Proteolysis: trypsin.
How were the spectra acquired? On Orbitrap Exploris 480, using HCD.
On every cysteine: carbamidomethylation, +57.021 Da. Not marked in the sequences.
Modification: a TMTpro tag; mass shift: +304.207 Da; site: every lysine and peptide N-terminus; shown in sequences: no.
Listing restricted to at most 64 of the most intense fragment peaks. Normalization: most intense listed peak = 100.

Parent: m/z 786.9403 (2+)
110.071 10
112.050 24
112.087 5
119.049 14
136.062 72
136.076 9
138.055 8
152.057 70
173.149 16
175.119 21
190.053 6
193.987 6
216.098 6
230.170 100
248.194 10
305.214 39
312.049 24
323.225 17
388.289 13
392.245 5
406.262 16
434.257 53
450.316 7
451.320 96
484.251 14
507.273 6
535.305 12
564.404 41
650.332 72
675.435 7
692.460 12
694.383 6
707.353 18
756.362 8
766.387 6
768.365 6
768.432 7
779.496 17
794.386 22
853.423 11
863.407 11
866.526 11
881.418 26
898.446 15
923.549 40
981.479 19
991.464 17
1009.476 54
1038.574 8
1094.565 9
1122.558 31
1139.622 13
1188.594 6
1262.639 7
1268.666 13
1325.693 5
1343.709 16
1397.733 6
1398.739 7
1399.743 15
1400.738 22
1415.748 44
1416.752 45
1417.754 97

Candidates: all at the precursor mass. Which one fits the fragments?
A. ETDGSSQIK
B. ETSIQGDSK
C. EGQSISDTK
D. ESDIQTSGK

Choice A (ETDGSSQIK). How many b and y ions does each candidate match? 16 for A, 6 for B, 4 for C and 4 for D.

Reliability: 99%
Peak assignments: y1 = 451.320, y2 = 564.404, y3 = 692.460, y4 = 779.496, y5 = 866.526, y6 = 923.549, y7 = 1038.574, y8 = 1139.622, b1 = 434.257, b2 = 535.305, b3 = 650.332, b4 = 707.353, b5 = 794.386, b6 = 881.418, b7 = 1009.476, b8 = 1122.558, y3-NH3 = 675.435, b6-H2O = 863.407, b7-H2O = 991.464, a1 = 406.262, a5 = 766.387, a6 = 853.423, a7 = 981.479, a8 = 1094.565, whole tag = 305.214